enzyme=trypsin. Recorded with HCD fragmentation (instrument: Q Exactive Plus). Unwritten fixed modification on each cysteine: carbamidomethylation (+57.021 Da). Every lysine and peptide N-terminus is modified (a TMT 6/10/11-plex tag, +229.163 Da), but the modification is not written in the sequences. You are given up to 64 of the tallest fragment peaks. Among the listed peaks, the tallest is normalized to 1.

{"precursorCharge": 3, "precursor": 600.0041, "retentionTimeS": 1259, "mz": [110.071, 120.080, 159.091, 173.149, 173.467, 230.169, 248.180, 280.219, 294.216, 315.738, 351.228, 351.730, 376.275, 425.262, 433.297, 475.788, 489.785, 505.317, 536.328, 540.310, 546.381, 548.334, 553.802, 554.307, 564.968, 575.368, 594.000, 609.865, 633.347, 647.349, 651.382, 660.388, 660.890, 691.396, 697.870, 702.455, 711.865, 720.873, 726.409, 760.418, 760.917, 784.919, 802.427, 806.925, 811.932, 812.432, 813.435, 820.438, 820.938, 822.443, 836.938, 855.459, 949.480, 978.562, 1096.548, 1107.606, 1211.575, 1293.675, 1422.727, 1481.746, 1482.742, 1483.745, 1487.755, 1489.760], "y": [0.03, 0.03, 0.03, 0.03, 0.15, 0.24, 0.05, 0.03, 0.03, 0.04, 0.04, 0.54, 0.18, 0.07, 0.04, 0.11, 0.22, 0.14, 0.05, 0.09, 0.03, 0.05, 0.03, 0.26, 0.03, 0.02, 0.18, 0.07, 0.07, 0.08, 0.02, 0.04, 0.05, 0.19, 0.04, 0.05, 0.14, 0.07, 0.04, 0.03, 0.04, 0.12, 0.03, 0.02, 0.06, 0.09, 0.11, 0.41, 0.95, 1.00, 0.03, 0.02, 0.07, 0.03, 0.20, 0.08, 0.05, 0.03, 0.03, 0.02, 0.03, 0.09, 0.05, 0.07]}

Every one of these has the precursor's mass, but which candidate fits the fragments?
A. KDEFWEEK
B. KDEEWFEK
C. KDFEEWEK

It is C, KDFEEWEK.

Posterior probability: 99%
Explained peaks:
351.73: b2++
820.44: y4+
554.31: b5++
230.17: cleaved tag
489.79: b4++
1096.55: y6+
691.40: y3+
376.28: y1+
594.00: precursor-H2O+++
505.32: y2+
711.87: b7++
1107.61: b5+
647.35: b6++
425.26: b3++
949.48: y5+
1211.58: y7+
702.46: b2+
294.22: b1++
1422.73: b7+
159.09: immonium W
978.56: b4+
802.43: y4-H2O+
120.08: immonium F
1293.68: b6+